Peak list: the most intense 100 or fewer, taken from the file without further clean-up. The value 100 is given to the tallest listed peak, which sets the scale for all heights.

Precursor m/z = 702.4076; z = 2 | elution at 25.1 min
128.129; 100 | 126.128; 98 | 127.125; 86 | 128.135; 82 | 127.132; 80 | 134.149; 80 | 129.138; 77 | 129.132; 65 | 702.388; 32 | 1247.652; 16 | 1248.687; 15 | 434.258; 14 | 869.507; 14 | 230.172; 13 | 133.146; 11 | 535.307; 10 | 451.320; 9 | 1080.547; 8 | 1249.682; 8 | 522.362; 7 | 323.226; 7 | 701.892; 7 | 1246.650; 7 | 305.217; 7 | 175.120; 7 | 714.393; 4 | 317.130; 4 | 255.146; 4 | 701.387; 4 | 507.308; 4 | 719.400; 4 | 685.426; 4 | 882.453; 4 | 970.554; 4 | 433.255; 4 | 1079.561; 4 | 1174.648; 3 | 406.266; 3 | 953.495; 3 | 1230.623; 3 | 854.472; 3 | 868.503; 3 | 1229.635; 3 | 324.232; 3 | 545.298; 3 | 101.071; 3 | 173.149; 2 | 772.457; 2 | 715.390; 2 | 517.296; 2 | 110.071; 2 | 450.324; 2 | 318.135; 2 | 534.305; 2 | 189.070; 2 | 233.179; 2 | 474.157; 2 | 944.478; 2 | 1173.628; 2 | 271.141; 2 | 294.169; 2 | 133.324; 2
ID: [TMTpro]-ETPSYAK[TMTpro] - 0.99
Modified residues: a TMTpro tag on the N-terminus and a TMTpro tag on K7
Error: +3.8 ppm
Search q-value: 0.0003
From protein: SH3 and multiple ankyrin repeat domains protein 3 (Shank3, Q4ACU6)
Taxon: Mus musculus
Observed mass: 1402.801 Da
Ion assignments: reporter ion at 128.129, reporter ion at 126.128, reporter ion at 127.125, reporter ion at 128.135, reporter ion at 127.132, reporter ion at 134.149, reporter ion at 129.138, reporter ion at 129.132, b(1) at 434.258, y(5) at 869.507, reporter ion at 133.146, b(2) at 535.307, y(1) at 451.320, y(2) at 522.362, whole tag at 305.217, a(2) at 507.308, b(4) at 719.400, y(3) at 685.426, b(5) at 882.453, y(6) at 970.554, a(1) at 406.266, b(6) at 953.495, y(4) at 772.457, b(2)-18 at 517.296

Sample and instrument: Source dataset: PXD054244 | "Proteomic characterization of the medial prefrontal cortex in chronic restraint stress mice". Origin (species): Mus musculus. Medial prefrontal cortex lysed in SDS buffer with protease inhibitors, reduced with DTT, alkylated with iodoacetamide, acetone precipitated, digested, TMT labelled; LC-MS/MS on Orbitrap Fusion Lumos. Sample details: material: medial prefrontal cortex. Digest: trypsin. Tandem mass spectra were obtained on Orbitrap Fusion Lumos.